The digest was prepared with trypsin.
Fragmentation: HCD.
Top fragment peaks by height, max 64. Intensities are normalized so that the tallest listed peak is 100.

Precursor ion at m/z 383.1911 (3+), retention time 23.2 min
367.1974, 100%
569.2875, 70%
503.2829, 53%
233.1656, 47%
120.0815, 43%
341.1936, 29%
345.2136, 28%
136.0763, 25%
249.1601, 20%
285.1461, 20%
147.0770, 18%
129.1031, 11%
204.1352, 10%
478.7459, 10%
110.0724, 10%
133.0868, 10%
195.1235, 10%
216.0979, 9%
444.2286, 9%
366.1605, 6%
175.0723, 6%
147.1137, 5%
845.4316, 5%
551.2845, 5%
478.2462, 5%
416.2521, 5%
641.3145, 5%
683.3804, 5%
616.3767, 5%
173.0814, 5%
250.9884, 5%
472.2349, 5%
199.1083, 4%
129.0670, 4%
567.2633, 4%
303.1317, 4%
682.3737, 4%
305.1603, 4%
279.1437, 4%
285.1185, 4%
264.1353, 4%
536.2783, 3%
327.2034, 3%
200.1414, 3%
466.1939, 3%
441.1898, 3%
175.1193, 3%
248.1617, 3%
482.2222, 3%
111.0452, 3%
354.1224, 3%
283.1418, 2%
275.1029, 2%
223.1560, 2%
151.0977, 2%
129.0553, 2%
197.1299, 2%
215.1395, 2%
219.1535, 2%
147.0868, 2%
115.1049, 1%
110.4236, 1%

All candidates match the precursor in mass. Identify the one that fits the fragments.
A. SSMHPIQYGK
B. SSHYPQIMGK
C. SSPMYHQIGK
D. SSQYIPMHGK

D; SSQYIPMHGK.

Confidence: confident
Fragment matches: {"569.2875": "y5", "341.1936": "y3", "136.0763": "Imm-Y", "285.1461": "y5 2+", "147.0770": "a2", "129.1031": "y1-H2O", "204.1352": "y2", "110.0724": "Imm-H", "366.1605": "internal-PMH", "175.0723": "b2", "147.1137": "y1", "845.4316": "y7", "472.2349": "y4", "303.1317": "b3", "682.3737": "y6", "285.1185": "b3-H2O", "466.1939": "b4"}